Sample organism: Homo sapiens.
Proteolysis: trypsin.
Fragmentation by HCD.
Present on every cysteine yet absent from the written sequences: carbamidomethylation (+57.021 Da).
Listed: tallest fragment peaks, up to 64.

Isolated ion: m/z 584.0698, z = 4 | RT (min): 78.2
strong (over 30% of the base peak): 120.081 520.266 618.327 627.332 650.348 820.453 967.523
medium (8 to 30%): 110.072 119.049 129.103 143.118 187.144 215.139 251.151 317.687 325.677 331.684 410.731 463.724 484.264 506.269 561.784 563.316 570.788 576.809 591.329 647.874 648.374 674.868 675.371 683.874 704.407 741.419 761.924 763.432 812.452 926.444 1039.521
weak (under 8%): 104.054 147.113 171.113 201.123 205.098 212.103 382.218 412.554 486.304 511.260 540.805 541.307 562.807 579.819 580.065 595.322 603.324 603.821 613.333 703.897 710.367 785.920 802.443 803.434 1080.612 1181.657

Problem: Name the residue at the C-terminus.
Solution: It is lysine (K).

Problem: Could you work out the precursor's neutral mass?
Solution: 2332.250 Da, found by subtracting 1.00728 from the m/z and multiplying the difference by 4.

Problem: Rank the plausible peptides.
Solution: HLKEAMTDIITLFGLSSNSKK 0.99

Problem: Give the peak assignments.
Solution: 120.081 immonium F, 820.453 y8+, 650.348 y6+, 618.327 b11-H2O++, 520.266 b9++, 967.523 y9+, 627.332 b11++, 484.264 y9++, 463.724 b8++, 563.316 y5+, 763.432 y7+, 683.874 b12++, 591.329 y11++, 143.118 GL-CO internal, 576.809 b10++, 129.103 y1-H2O+, 648.374 y12++ 13C, 675.371 b12-H2O++ 13C, 674.868 b12-H2O++, 812.452 y15++, 410.731 y8++, 647.874 y12++, 110.072 immonium H, 251.151 b2+, 1039.521 b9+, 187.144 IT-CO internal, 926.444 b8+, 215.139 IT internal, 761.924 y14++, 325.677 y6++, 579.819 parent-NH3++++, 147.113 y1+, 201.123 LS internal, 382.218 y7++, 104.054 immonium M, 1080.612 y10+, 171.113 GL internal, 1181.657 y11+, 785.920 b14++, 511.260 b9-H2O++, 580.065 parent-NH3++++ 13C, 710.367 b6+, 541.307 y10++ 13C, 803.434 y8-NH3+, 205.098 FG internal, 540.805 y10++, 802.443 y8-H2O+

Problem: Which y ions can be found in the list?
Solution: y1, y5, y6, y7, y8, y9, y10, y11, y12, y14 and y15.

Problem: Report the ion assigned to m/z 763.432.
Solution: m/z 763.432, ion y7+, the last 7 residues (LSSNSKK), charge 1+.

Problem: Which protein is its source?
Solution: Carnitine O-palmitoyltransferase 1, liver isoform (CPT1A, P50416), residues 753 to 773.